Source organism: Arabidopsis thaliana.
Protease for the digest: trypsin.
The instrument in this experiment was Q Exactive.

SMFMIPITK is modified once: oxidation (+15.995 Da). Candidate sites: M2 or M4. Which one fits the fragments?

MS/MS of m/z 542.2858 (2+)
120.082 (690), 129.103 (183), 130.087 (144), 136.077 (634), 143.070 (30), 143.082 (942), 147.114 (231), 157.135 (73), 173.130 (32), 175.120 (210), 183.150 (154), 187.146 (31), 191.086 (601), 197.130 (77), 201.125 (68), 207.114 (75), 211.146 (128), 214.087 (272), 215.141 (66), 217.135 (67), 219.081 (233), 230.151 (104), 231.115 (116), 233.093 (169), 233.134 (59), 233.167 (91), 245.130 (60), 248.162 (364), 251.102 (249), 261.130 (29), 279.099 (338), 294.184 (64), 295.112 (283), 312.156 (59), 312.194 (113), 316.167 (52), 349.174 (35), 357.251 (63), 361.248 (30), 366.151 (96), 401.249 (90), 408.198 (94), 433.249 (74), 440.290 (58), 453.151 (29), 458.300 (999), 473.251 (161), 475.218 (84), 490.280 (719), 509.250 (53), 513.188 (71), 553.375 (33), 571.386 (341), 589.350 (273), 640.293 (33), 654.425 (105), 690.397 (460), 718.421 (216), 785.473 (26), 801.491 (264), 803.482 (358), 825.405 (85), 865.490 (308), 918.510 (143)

The modification is assigned to M4: SMFM(ox)IPITK. The signal assigned to b2 at 219.081, y6 at 718.421 and y7 at 865.490 is compatible with M4 and not with M2.

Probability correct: 99%
Fragment assignments: 458.300 = y4, 120.082 = immonium F, 191.086 = a2, 248.162 = y2, 571.386 = y5, 865.490 = y7, 801.491 = y7-64, 219.081 = b2, 147.114 = y1, 718.421 = y6, 129.103 = y1-18, 130.087 = y1-17, 312.194 = int. PIT, 654.425 = y6-64, 230.151 = y2-18, 366.151 = b3, 408.198 = int. FM(ox)I, 401.249 = y7-64^2, 433.249 = y7^2, 513.188 = b4, 294.184 = int. PIT-18, 440.290 = y4-18, 553.375 = y5-18, 361.248 = y3